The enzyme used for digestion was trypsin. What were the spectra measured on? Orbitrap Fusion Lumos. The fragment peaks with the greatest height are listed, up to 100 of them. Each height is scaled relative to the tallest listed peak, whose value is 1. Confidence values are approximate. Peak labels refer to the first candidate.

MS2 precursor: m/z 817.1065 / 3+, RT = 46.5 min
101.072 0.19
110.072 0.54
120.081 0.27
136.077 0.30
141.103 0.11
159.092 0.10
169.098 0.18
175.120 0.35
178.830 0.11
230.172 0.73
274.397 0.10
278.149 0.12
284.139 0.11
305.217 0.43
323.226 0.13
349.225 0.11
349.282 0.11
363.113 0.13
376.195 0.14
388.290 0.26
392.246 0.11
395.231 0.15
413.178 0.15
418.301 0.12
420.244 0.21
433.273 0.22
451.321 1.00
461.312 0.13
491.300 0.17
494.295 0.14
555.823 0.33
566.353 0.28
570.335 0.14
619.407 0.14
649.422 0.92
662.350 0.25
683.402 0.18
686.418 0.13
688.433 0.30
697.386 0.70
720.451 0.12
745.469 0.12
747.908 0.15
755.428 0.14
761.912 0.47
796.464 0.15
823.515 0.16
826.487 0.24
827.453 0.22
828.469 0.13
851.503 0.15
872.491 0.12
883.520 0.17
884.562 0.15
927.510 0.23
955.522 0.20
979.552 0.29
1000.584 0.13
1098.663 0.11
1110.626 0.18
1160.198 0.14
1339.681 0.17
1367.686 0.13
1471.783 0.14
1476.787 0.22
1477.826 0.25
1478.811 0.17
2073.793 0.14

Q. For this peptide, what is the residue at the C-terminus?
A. Lysine (K).

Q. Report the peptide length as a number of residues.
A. It has 12 residues.

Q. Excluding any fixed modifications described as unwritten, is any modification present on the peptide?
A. Yes; a TMTpro tag on the N-terminus, a TMTpro tag on K2 and a TMTpro tag on K12.

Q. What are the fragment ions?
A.
159.092  imm W
305.217  whole tag
392.246  a(1)
420.244  b(1)
451.321  y(1)
491.300  b(3)²⁺
555.823  b(4)²⁺
566.353  y(2)
697.386  y(3)
761.912  b(7)²⁺
796.464  y(4)
927.510  y(5)
1110.626  b(4)
1339.681  y(8)

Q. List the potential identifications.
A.
#1 [+304.2071]-DK[+304.2071]EEPWEMVMDK[+304.2071], 99%

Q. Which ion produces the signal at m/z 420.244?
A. The m/z 420.244 peak is b(1), meaning the first residue (D), charge 1+.

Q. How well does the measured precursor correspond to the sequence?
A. Error +5.1 ppm vs. calculated m/z 817.1023.

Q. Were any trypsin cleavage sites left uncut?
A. 1 left uncut: after K2.

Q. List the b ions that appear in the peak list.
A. b1, b3, b4 and b7.